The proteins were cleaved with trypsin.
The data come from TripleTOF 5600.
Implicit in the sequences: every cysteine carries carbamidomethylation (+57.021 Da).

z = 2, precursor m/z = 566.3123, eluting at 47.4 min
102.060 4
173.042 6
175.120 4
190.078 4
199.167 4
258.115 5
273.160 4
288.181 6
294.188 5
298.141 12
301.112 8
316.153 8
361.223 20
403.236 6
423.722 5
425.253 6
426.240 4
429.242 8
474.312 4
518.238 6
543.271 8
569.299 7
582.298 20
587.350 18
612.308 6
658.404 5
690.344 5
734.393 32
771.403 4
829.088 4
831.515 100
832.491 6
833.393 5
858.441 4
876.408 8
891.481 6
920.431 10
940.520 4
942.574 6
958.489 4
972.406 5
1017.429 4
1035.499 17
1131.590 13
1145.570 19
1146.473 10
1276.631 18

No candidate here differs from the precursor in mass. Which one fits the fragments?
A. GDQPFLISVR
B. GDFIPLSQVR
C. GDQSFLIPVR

A
Ion matches (b and y): 7 for A, 2 for B and 4 for C.

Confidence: 98%
Peak labels: y1 175.120 | b3 301.112 | y3 361.223 | y4 474.312 | b7 771.403 | y7 831.515 | b8 858.441